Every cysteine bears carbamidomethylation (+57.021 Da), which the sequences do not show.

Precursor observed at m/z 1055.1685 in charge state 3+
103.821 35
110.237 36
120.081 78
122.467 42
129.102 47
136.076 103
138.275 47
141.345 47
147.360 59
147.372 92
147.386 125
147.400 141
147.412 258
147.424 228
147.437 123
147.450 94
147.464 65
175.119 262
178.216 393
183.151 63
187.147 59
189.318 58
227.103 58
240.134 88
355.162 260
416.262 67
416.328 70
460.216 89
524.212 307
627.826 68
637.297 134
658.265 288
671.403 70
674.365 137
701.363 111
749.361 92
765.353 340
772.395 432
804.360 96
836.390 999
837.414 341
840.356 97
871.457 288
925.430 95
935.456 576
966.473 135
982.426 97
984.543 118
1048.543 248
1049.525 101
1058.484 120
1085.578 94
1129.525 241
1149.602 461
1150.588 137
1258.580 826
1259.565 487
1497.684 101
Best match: LYFLHYEYEPAADSTDVTLVAQLSM[Oxidation]DR (prob. 0.99)
PTMs: oxidation on M25 | Elemental formula: C142H211N33O47S | Theoretical neutral mass: 3162.4856 Da | Backbone bonds with an ion: 14 of 26 | Neutral mass: 3162.484 Da | Peptide ends: one end was not made by the enzyme | Order taken from the database: L1-H5, P10-A12, D13-V17, S24-D26
Ions assigned: y1+ (175.119), y4+ (524.212), y5+ (637.297), y6+ (765.353), y7+ (836.390), y8+ (935.456), y9+ (1048.543), y10+ (1149.602), b5+ (674.365), b6+ (837.414), b7+ (966.473), b8+ (1129.525), b9+ (1258.580), b12+ (1497.684), b12++ (749.361), b18++ (1058.484), y4-CH4SO+ (460.216), y6-CH4SO+ (701.363), y7-CH4SO+ (772.395), y8-CH4SO+ (871.457), y9-CH4SO+ (984.543), y10-CH4SO+ (1085.578), int. EP (227.103), int. PAA (240.134), int. PAAD (355.162), F immonium (120.081), Y immonium (136.076), y10+ isotope (1150.588), b9+ isotope (1259.565)

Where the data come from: Sample conditions: run type: standard; material: synthetic tryptic peptide pool. Recorded with HCD fragmentation (instrument: Orbitrap Fusion ETD). Origin: chemical peptide synthesis.